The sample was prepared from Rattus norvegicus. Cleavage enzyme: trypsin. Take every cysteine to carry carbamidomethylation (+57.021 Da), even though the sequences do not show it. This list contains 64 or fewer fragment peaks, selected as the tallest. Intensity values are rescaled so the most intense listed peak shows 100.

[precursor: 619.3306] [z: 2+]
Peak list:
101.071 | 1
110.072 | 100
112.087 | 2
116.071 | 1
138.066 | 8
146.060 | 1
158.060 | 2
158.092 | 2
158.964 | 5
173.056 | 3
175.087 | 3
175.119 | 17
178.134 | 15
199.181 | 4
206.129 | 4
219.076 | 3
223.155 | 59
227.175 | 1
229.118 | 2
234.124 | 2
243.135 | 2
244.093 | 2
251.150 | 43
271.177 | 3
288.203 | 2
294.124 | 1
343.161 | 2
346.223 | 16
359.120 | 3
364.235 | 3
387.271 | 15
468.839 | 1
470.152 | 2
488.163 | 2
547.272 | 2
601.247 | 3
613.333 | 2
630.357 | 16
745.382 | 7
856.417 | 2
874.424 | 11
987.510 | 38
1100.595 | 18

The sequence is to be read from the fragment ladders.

Precursor m/z = 619.3306, charge = 2+, neutral mass = 1236.647 Da.

The y-ion series, read from the C-terminus, with a start of 19.018 (water plus a proton):
y1 175.119: +156.101 = R
y2 288.203: +113.084 = L/I
y3 387.271: +99.068 = V
y5 630.357: +243.086 = a gap that could be D + Q, or E + N, or G + W
y6 745.382: +115.025 = D
y7 874.424: +129.042 = E
y8 987.510: +113.086 = L/I
y9 1100.595: +113.085 = L/I
Going from the last y ion to the whole peptide (MH+): 137.06 = H

The b-ion series, read from the N-terminus, with a start of 1.007 (one proton):
b2 251.150: +250.143 = a gap that could be H + L/I
b3 364.235: +113.085 = L/I

Sequence with mass gaps: HLLED[243.086]VLR. Each L may be isoleucine.

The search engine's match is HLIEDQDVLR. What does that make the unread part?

The gap of 243.086 is QD, calculated 243.086.
The peptide's calculated mass is 1236.646 Da.

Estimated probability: 99%
Matched peaks:
mz,ion
101.071,immonium Q
110.072,immonium H
112.087,immonium R-NH3
158.092,y1-NH3+
175.119,y1+
199.181,int. LI-CO
223.155,a2+
227.175,int. LI
243.135,int. IE
244.093,int. DQ
251.150,b2+
271.177,y2-NH3+
288.203,y2+
343.161,int. QDV
346.223,b3-H2O+
359.120,int. DQD
364.235,b3+
387.271,y3+
488.163,int. EDQD
613.333,y5-NH3+
630.357,y5+
745.382,y6+
856.417,y7-H2O+
874.424,y7+
987.510,y8+
1100.595,y9+